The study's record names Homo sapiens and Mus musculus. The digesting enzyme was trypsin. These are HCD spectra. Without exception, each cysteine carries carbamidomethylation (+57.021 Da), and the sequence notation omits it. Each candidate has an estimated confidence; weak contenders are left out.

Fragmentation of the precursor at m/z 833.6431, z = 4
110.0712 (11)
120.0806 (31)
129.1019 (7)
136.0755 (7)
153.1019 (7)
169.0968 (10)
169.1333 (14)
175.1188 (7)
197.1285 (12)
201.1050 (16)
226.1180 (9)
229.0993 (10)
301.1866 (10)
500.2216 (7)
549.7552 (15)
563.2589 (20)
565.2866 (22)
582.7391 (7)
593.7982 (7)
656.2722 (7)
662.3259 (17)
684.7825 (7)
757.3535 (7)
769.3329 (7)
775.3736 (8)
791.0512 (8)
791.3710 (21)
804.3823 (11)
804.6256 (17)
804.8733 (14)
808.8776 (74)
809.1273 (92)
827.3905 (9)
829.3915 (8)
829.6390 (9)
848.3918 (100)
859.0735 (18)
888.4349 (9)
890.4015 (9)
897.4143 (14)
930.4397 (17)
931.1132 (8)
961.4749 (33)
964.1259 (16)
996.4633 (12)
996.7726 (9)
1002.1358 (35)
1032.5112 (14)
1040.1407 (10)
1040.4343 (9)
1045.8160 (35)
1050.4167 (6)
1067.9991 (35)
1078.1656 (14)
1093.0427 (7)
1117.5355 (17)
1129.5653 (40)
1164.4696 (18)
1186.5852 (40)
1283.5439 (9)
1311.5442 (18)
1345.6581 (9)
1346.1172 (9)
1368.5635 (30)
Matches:
1) VPMNTVDFGHVTEEWRDLQSAEKEEQEK (0.90)
PTMs: none; Elemental formula: C143H219N39O51S; Calculated mass: 3330.5463 Da; Error: -0.9 ppm; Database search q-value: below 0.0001
Peak identities: 110.0712: Imm-H | 120.0806: Imm-F | 129.1019: y1-H2O | 169.1333: a2 | 197.1285: b2 | 549.7552: b10²⁺ | 757.3535: b7 | 791.0512: y19³⁺ | 808.8776: y27⁴⁺ | 809.1273: y27⁴⁺+i | 829.3915: precursor-NH3⁴⁺ | 829.6390: precursor-NH3⁴⁺+i | 859.0735: y21³⁺ | 888.4349: y14²⁺ | 897.4143: y22³⁺ | 930.4397: y23³⁺ | 964.1259: y24³⁺ | 1002.1358: y25³⁺ | 1045.8160: y26³⁺ | 1067.9991: y17²⁺ | 1078.1656: y27³⁺ | 1117.5355: y18²⁺
Likely also present: FGRELGDDCNFGPALGEVGEAMR/3 at m/z 833.04, with 175.1188: y1 | 563.2589: y5 | 662.3259: y6 | 775.3736: b7 | 791.3710: y7 | 848.3918: y8 | 890.4015: b8 | 961.4749: y9 | 1032.5112: y10 | 1129.5653: y11 | 1164.4696: b10 | 1186.5852: y12 | 1311.5442: b11 | 1368.5635: b12